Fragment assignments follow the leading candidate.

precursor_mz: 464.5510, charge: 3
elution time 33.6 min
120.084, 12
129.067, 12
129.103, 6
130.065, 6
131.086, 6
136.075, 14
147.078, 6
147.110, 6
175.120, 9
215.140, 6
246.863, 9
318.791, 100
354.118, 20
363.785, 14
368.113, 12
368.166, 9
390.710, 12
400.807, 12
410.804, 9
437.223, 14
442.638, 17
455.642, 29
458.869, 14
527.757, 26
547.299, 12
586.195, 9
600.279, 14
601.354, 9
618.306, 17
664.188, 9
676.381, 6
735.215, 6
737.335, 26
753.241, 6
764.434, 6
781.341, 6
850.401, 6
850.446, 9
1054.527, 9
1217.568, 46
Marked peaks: 175.120 -> y1 +R, 437.223 -> y3 +FD, 600.279 -> y4 +Y, 737.335 -> y5 +H, 1054.527 -> y8 +GFI, 527.757 -> y8^2+, 1217.568 -> y9 +Y, 147.078 -> a2, 458.869 -> parent-NH3^3+, 136.075 -> imm Y
Match: SSYGFIHYFDR (firm)
Modifications: none
Calculated monoisotopic mass: 1390.6306 Da
Error: +0.4 ppm
Intensity explained: 31%
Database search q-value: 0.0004
Neutral mass: 1390.631 Da
Order not fixed by the main ion series: G4-I6, F9-D10

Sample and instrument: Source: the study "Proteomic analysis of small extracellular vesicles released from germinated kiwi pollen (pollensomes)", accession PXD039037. Organism(s): Actinidia chinensis. Conditions of this sample: material: extracellular vesicles from pollen; treatment: germinated pollen; medium: germination medium (10% sucrose, boric acid, calcium nitrate). enzyme=trypsin. Instrument used: TripleTOF 6600.